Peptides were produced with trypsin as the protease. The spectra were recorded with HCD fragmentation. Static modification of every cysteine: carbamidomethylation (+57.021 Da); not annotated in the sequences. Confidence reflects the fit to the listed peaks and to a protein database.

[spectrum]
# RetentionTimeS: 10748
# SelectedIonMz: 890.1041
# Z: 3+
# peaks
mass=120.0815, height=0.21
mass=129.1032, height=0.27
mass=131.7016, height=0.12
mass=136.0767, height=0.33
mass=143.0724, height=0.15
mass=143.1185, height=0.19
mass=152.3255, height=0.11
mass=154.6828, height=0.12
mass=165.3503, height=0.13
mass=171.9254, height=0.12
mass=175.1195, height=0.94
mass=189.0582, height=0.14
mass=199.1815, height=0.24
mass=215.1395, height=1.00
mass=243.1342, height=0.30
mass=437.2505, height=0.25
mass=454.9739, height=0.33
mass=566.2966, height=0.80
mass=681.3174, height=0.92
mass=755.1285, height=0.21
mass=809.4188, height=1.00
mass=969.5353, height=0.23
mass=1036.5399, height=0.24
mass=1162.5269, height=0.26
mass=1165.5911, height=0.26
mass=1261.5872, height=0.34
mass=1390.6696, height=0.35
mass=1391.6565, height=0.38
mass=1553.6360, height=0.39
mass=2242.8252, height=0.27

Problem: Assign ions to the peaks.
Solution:
136.0767  imm. Y
175.1195  y(1)
215.1395  a(2)
243.1342  b(2)
437.2505  y(3)
566.2966  y(4)
681.3174  y(5)
809.4188  y(6)
1036.5399  y(8)
1162.5269  b(9)
1165.5911  y(9)
1261.5872  b(10)

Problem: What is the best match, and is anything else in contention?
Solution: LEDENNRYQVELENLKDEYVR
Probability: 0.99
Also possible: n/a

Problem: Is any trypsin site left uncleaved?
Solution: Cleavage did not occur after R7 and K16; the total is 2.